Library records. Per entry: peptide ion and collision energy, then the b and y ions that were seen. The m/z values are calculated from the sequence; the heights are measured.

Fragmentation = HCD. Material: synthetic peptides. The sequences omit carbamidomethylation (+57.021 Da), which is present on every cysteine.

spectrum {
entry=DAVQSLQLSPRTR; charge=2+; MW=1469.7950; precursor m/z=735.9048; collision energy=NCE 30
175.12 | 0.20 y1; 187.07 | 0.10 b2; 276.17 | 0.03 y2; 286.14 | 0.05 b3; 414.20 | 0.04 b4;
501.23 | 0.09 b5; 529.31 | 0.11 y9 2+; 529.32 | 0.11 y4; 593.34 | 0.10 y10 2+; 614.31 | 0.04 b6;
616.35 | 0.03 y5; 678.39 | 1.00 y12 2+; 729.44 | 0.05 y6; 1057.61 | 0.04 y9
}

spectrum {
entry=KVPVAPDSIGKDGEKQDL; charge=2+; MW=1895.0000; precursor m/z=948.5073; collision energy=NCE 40
132.10 | 0.32 y1; 228.17 | 0.37 b2; 247.13 | 0.10 y2; 325.22 | 0.14 b3; 375.19 | 0.21 y3;
495.33 | 0.10 b5; 503.28 | 0.84 y4; 595.31 | 0.10 y11 2+; 632.33 | 0.13 y5; 689.35 | 0.51 y6;
701.35 | 0.29 y13 2+; 736.86 | 0.13 y14 2+; 804.37 | 0.26 y7; 932.47 | 0.26 y8; 989.49 | 1.00 y9;
1102.57 | 0.18 y10; 1189.61 | 0.30 y11; 1304.63 | 0.13 y12; 1401.69 | 0.37 y13; 1472.72 | 0.09 y14
}

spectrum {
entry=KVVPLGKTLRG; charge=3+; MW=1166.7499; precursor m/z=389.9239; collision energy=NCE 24
212.65 | 0.01 b4 2+; 223.64 | 0.02 y4 2+; 228.17 | 0.02 b2; 232.14 | 0.01 y2; 287.69 | 0.05 y5 2+;
316.20 | 0.08 y6 2+; 327.24 | 0.08 b3; 345.22 | 0.07 y3; 372.74 | 0.03 y7 2+; 421.27 | 1.00 y8 2+;
424.29 | 0.07 b4; 446.27 | 0.39 y4; 470.80 | 0.57 y9 2+; 520.33 | 0.41 y10 2+; 537.38 | 0.03 b5;
574.37 | 0.04 y5; 594.40 | 0.04 b6; 631.39 | 0.22 y6; 722.49 | 0.01 b7; 744.47 | 0.04 y7;
841.53 | 0.14 y8
}

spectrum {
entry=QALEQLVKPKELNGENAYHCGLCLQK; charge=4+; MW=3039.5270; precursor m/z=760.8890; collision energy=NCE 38
147.11 | 1.00 y1; 200.10 | 0.97 b2; 275.17 | 0.43 y2; 313.19 | 0.49 b3; 388.26 | 0.40 y3;
442.23 | 0.34 b4; 508.24 | 0.52 y8 2+; 548.29 | 0.51 y4; 661.37 | 0.16 y5; 682.32 | 0.17 y11 2+;
711.01 | 0.23 y18 3+; 718.39 | 0.56 y6; 775.35 | 0.21 y13 2+; 878.42 | 0.84 y7; 1015.48 | 0.75 y8;
1066.01 | 0.40 y18 2+; 1178.54 | 0.19 y9; 1249.58 | 0.39 y10
}

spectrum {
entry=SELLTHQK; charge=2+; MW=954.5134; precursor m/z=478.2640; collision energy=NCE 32
147.11 | 1.00 y1; 217.08 | 0.61 b2; 275.17 | 0.13 y2; 330.17 | 0.16 b3; 370.23 | 0.16 y6 2+;
412.23 | 0.12 y3; 513.28 | 0.37 y4; 626.36 | 0.34 y5; 739.45 | 0.50 y6
}

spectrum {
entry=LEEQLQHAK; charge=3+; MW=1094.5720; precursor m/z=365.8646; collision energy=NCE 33
147.11 | 0.35 y1; 178.11 | 0.02 y3 2+; 218.15 | 0.56 y2; 243.13 | 0.29 b2; 298.68 | 0.06 y5 2+;
355.21 | 1.00 y3; 362.71 | 0.03 y6 2+; 372.18 | 0.04 b3; 427.23 | 0.02 y7 2+; 483.27 | 0.38 y4;
491.75 | 0.02 y8 2+; 500.24 | 0.05 b4; 596.35 | 0.57 y5; 724.41 | 0.15 y6; 853.45 | 0.03 y7
}

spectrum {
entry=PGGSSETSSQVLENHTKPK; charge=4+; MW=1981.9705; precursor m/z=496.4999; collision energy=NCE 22
147.11 | 0.01 y1; 155.08 | 0.01 b2; 212.10 | 0.01 b3; 244.17 | 0.07 y2; 299.14 | 0.07 b4;
305.69 | 0.01 y5 2+; 355.87 | 0.03 y9 3+; 362.71 | 0.04 y6 2+; 372.26 | 0.01 y3; 386.17 | 0.14 b5;
398.56 | 0.06 y10 3+; 427.23 | 0.09 y7 2+; 427.57 | 0.24 y11 3+; 456.58 | 0.26 y12 3+; 473.31 | 0.02 y4;
483.77 | 0.69 y8 2+; 490.26 | 0.40 y13 3+; 515.21 | 0.60 b6; 533.31 | 0.81 y9 2+; 597.34 | 0.65 y10 2+;
616.26 | 0.21 b7; 640.85 | 1.00 y11 2+; 684.37 | 0.99 y12 2+; 703.29 | 0.10 b8; 724.41 | 0.01 y6;
734.89 | 0.33 y13 2+; 790.32 | 0.02 b9; 853.45 | 0.01 y7; 918.38 | 0.07 b10; 966.54 | 0.01 y8;
1017.45 | 0.01 b11
}

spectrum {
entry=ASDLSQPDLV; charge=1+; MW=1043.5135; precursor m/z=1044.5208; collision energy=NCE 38
118.09 | 0.01 y1; 159.08 | 0.12 b2; 231.17 | 0.22 y2; 274.10 | 1.00 b3; 346.20 | 0.04 y3;
387.19 | 0.12 b4; 443.25 | 0.26 y4; 474.22 | 0.10 b5; 602.28 | 0.02 b6
}

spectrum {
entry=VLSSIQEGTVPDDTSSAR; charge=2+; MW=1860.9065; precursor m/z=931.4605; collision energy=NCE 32
175.12 | 0.23 y1; 213.16 | 0.24 b2; 521.27 | 0.26 y5; 636.29 | 0.14 y6; 848.37 | 1.00 y8;
947.44 | 0.29 y9; 1048.49 | 0.12 y10; 1105.51 | 0.64 y11; 1234.55 | 0.41 y12; 1362.61 | 0.39 y13
}

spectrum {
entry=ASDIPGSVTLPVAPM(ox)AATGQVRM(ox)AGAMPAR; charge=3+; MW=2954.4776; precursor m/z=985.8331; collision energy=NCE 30
159.08 | 0.02 b2; 175.12 | 0.05 y1; 274.10 | 0.37 b3; 387.19 | 0.08 b4; 727.36 | 0.06 b8;
828.41 | 0.07 b9; 874.42 | 0.12 y17 2+; 909.94 | 0.07 y18 2+; 941.49 | 0.07 b10; 959.48 | 0.04 y19 2+;
1008.00 | 1.00 y20 2+; 1064.54 | 0.13 y21 2+; 1115.07 | 0.25 y22 2+; 1164.60 | 0.05 y23 2+; 1208.12 | 0.08 y24 2+;
1208.65 | 0.06 b13; 1236.63 | 0.07 y25 2+; 1285.16 | 0.39 y26 2+
}